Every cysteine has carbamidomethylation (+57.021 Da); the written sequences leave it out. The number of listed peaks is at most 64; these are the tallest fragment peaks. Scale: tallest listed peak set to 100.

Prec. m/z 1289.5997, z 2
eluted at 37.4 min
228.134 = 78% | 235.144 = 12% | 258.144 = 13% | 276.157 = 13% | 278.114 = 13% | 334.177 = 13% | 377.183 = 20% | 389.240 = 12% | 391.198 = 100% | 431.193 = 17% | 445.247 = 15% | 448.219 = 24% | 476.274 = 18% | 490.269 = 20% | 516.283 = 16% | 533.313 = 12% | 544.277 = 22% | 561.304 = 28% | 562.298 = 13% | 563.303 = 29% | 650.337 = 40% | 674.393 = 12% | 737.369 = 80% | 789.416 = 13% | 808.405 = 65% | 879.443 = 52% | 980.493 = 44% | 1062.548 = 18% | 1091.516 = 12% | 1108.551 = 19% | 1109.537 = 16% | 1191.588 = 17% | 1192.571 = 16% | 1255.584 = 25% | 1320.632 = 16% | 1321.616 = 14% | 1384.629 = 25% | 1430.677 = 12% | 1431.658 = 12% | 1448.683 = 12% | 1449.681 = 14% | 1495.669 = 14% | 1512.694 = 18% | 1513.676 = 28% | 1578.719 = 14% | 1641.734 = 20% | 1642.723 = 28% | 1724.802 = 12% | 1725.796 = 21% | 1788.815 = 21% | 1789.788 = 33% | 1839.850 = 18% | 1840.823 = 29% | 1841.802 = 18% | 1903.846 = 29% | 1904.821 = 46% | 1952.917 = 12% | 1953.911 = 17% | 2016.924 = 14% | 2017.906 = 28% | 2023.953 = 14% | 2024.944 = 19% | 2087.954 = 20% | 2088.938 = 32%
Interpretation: LNYVALDFEQ(deam)EM(ox)QTAASSSSLEK 60% / LNYVALDFEQEM(ox)QTAASSSSLEK picked at isotope +1 35%
Either deamidation, or the instrument picked a heavier isotope.
Precursor neutral mass: 2577.185 Da
Peak labels for the first candidate:
m/z 228.134: b2
m/z 258.144: y2-H2O
m/z 276.157: y2
m/z 278.114: int NY
m/z 334.177: int YVA
m/z 377.183: int NYV
m/z 389.240: y3
m/z 391.198: b3
m/z 448.219: int NYVA
m/z 476.274: y4
m/z 490.269: b4
m/z 533.313: a5
m/z 544.277: b5-NH3
m/z 561.304: b5
m/z 563.303: y5
m/z 650.337: y6
m/z 674.393: b6
m/z 737.369: y7
m/z 789.416: b7
m/z 808.405: y8
m/z 879.443: y9
m/z 980.493: y10
m/z 1091.516: y11-NH3
m/z 1108.551: y11
m/z 1191.588: y12-CH4SO
m/z 1255.584: y12
m/z 1320.632: y13-CH4SO
m/z 1384.629: y13
m/z 1449.681: y14-CH4SO
m/z 1495.669: y14-H2O
m/z 1513.676: y14
m/z 1578.719: y15-CH4SO
m/z 1642.723: y15
m/z 1725.796: y16-CH4SO
m/z 1789.788: y16
m/z 1840.823: y17-CH4SO
m/z 1904.821: y17
m/z 2017.906: y18
m/z 2024.944: y19-CH4SO
m/z 2088.938: y19

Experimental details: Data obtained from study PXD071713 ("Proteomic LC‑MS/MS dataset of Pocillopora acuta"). The sample under study is from Pocillopora acuta. Recorded for this sample: material: whole larvae (pool of 10); time: stage 4 settler. Digestion: trypsin. Spectra were acquired by HCD fragmentation; the instrument was Q Exactive HF.